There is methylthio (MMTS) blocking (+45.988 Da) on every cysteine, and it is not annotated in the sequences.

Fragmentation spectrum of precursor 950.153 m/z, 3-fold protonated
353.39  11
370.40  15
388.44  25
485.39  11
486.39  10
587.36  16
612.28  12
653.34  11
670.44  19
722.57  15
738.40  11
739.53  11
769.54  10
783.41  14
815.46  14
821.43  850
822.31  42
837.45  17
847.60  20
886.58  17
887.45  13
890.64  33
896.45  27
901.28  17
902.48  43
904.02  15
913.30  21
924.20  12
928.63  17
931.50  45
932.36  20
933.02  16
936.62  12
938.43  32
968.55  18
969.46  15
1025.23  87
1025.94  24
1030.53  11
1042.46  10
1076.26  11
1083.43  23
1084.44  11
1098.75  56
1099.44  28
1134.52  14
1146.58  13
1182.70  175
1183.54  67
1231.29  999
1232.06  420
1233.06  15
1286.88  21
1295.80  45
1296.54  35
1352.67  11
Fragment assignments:
1025.23	y20++
1098.75	y21++ +F
1182.70	y23++ +PA
1231.29	y24++ +P
1295.80	y25++ +E
902.48	y26+++ +N
931.50	y27+++ +S
913.30	b9
1286.88	y25-H2O++
821.43	y24+++ or y8-H2O
Possible identities:
  GSNEPPAFLEISYSGGSSNDKPVVLVGK: highly likely, 90%
Elemental formula: C126H198N32O43; Monoisotopic mass: 2847.4291 Da; Intensity explained: 65%; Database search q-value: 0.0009; Protein match: Cytosol aminopeptidase (BEMITA_LOCUS13471, A0A9P0AMW6); Position in protein: 252-279; Neutral mass: 2847.437 Da; Residues whose order the peaks leave open: P6-A7, E10-K28

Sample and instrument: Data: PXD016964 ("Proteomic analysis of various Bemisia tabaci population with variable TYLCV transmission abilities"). The specimen is from Bemisia tabaci. Recorded for this sample: material: whole adult insects; medium: cotton seedlings. Proteins were digested with trypsin. Source instrument: LTQ Orbitrap Velos. Fragment tolerance: 0.5 m/z.